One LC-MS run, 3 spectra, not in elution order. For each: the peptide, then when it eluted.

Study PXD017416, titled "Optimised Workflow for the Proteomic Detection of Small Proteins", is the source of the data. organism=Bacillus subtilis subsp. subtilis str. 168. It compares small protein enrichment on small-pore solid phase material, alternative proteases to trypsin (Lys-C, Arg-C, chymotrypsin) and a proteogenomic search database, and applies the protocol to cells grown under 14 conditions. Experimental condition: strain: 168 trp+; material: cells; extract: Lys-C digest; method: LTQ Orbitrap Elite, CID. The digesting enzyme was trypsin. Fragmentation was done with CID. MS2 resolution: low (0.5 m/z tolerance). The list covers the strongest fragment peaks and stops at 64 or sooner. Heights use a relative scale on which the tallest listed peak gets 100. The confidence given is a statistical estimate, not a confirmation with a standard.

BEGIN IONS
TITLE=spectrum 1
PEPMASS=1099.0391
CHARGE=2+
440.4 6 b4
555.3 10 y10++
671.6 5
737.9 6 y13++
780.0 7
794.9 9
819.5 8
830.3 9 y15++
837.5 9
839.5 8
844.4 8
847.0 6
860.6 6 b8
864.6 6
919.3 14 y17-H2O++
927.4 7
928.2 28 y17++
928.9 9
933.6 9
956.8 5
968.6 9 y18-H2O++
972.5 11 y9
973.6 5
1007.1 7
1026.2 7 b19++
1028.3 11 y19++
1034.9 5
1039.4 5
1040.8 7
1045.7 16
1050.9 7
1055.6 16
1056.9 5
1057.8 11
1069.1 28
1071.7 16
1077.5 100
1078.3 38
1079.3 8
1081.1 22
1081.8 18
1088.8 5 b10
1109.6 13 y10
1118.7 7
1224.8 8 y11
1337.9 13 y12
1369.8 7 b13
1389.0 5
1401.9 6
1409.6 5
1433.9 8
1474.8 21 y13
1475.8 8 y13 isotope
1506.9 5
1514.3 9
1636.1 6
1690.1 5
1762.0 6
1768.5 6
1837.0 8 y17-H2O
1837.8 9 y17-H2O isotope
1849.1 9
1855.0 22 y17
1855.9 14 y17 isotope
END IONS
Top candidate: (+43.01)-VTVPVAIHLDHGSSFESC(+57.02)AK
Conf.: 0.85
Eluted at 113.3 min

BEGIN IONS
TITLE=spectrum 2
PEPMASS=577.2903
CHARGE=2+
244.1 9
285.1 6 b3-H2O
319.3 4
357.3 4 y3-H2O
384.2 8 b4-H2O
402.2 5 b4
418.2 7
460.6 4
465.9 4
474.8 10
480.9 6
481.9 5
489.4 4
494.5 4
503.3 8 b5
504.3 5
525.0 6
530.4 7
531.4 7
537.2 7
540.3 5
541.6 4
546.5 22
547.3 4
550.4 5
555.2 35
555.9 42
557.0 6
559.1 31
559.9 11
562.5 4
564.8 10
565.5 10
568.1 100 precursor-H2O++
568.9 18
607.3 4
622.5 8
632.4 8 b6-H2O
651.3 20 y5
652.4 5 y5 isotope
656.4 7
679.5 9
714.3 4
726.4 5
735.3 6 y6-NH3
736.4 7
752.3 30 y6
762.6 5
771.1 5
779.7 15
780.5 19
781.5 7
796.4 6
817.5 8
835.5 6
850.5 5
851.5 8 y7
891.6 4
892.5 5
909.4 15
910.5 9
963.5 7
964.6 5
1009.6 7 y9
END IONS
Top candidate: (+43.01)-TGTVTFEVEK
Conf.: 0.85
Eluted at 77.4 min

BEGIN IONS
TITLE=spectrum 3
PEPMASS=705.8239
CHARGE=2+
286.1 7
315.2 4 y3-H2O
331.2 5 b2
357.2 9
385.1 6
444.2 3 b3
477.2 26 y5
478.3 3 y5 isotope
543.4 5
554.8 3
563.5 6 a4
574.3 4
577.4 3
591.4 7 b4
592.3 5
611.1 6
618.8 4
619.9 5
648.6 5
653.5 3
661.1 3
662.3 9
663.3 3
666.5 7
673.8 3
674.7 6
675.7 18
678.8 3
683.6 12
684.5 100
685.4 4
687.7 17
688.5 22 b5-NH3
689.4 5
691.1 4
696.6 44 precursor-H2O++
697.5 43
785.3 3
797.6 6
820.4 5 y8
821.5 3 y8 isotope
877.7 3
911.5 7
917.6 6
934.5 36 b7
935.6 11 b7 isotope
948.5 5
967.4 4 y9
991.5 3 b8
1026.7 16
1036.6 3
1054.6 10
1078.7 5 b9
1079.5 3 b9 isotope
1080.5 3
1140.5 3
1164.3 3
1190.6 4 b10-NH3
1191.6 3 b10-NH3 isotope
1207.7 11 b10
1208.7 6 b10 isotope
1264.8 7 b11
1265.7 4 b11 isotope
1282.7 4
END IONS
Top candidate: (+43.01)-MRIFNNDGSEGK
Conf.: 0.85
Eluted at 67.0 min